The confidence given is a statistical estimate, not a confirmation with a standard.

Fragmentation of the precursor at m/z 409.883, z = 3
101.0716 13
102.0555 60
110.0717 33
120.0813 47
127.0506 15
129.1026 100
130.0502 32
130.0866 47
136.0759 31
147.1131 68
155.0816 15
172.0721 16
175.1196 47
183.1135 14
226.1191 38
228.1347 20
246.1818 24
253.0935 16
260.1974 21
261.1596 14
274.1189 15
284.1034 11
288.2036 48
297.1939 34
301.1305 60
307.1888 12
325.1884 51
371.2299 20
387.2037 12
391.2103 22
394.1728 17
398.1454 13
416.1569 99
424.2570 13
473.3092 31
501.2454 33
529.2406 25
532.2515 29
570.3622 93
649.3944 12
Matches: {"YHDIEPGAVVK": "near certain"}
Modified residues: none
Chemical formula: C56H86N14O17
Backbone bonds with an ion: 7 of 10
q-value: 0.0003
Species: Homo sapiens
Peak assignments: imm E at 102.0555; imm H at 110.0717; y1-18 at 129.1026; y1-17 at 130.0866; imm Y at 136.0759; y1 at 147.1131; int(PGA) at 226.1191; int(GAV) at 228.1347; y2 at 246.1818; b2 at 301.1305; int(PGAV) at 325.1884; b3-18 at 398.1454; b3 at 416.1569; int(PGAVV) at 424.2570; y5 at 473.3092; a4 at 501.2454; b4 at 529.2406; y6 at 570.3622

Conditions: Sample species: Homo sapiens. The sample: strain: HCT116 RAD21-mAID-mClover OsTIR1; material: chromatin-bound protein immunoprecipitate. Digestion was done with trypsin. The measurements were made on Q Exactive. Fragment peaks have been charge-reduced to 1+ wherever their charge could be determined.